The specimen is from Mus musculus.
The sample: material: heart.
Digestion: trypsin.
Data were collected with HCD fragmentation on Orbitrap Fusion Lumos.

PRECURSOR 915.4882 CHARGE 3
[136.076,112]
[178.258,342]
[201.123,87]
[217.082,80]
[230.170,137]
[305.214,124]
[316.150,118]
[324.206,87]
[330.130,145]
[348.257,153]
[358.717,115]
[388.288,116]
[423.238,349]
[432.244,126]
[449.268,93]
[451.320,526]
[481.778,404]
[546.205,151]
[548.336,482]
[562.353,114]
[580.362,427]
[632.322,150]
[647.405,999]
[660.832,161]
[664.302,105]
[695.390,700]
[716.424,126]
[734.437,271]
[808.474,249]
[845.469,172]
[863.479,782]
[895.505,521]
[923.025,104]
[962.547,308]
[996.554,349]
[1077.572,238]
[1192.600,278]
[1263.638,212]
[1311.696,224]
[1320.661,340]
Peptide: (+304.21)-GSVVSEVDDAGISDLTSLDEK(+304.21)
Assignment confidence: 0.99
Elemental formula: C104[13C]14H196N24[15N]4O45
Backbone bonds with an ion: 17 of 20
Protein: Leucine-rich repeat flightless-interacting protein 2 (Lrrfip2, A0A668KLE1)
Protein positions: 276-296
Measured neutral mass: 2743.443 Da
Residues the ladder does not order: G1-S2, S13-L15
Peak annotations:
  201.12 internal IS
  217.08 internal SE
  305.21 whole tag
  316.15 internal VSE
  330.13 internal VDD
  449.27 b2
  451.32 y1
  548.34 b3
  562.35 y2-18
  580.36 y2
  647.41 b4
  695.39 y3
  716.42 b5-18
  734.44 b5
  808.47 y4
  845.47 b6-18
  863.48 b6
  895.51 y5
  962.55 b7
  996.55 y6
  1077.57 b8
  1192.60 b9
  1263.64 b10
  1311.70 y9
  1320.66 b11